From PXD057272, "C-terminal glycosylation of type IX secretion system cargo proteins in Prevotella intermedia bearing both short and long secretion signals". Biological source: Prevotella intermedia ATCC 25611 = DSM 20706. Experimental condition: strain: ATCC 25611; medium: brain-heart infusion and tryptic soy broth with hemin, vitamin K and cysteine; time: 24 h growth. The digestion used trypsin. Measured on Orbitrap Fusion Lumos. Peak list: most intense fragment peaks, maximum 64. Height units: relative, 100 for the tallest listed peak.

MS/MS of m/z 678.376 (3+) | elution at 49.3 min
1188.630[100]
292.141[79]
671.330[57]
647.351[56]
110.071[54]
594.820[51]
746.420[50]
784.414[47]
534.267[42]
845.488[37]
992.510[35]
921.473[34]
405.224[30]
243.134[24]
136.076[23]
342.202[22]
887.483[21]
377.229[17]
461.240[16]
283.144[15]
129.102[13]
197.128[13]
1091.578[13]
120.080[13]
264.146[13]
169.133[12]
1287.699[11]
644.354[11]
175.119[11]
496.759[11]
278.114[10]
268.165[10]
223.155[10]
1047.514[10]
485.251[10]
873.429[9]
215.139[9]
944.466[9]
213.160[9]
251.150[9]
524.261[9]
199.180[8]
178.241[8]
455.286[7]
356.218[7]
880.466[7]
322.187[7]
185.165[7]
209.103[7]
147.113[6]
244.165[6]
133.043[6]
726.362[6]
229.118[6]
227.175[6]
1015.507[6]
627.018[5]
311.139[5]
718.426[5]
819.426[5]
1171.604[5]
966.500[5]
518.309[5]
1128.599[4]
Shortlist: {"[Delta:H(2)C(2)]-AGHIELVVPVAHIWYFR": "85%", "something unlisted": "15%"}
Source protein: DNA-directed RNA polymerase subunit beta' (rpoC, A0A2G9IHY2)
Precursor neutral mass: 2032.106 Da
Order not fixed by the main ion series: A1-G2
Fragment assignments:
1188.630[100] = y9
292.141[79] = b3
671.330[57] = y4
647.351[56] = b6
110.071[54] = imm. H
594.820[51] = y9²⁺
746.420[50] = b7
784.414[47] = y5
534.267[42] = b5
845.488[37] = b8
992.510[35] = y7
921.473[34] = y6
405.224[30] = b4
243.134[24] = internal-IE
136.076[23] = imm. Y
342.202[22] = internal-ELV
887.483[21] = ?
377.229[17] = a4
461.240[16] = y6²⁺
283.144[15] = internal-YF-CO
129.102[13] = ?
197.128[13] = internal-VP
1091.578[13] = y8
120.080[13] = imm. F
264.146[13] = a3
169.133[12] = internal-VP-CO
1287.699[11] = y10
644.354[11] = y10²⁺
175.119[11] = y1
496.759[11] = y7²⁺
278.114[10] = ?
268.165[10] = internal-PVA
223.155[10] = internal-HI-CO
1047.514[10] = ?
485.251[10] = y3
873.429[9] = ?
215.139[9] = internal-IE-CO
944.466[9] = ?
213.160[9] = internal-LV
251.150[9] = internal-HI
524.261[9] = ?
199.180[8] = ?
178.241[8] = ?
455.286[7] = internal-IELV
356.218[7] = internal-IEL
880.466[7] = ?
322.187[7] = y2
185.165[7] = internal-LV-CO
209.103[7] = internal-AH
147.113[6] = ?
244.165[6] = ?
133.043[6] = ?
726.362[6] = ?
229.118[6] = ?
227.175[6] = ?
1015.507[6] = ?
627.018[5] = y15³⁺
311.139[5] = internal-YF
718.426[5] = a7
819.426[5] = ?
1171.604[5] = y9-NH3
966.500[5] = ?
518.309[5] = internal-PVAHI
1128.599[4] = ?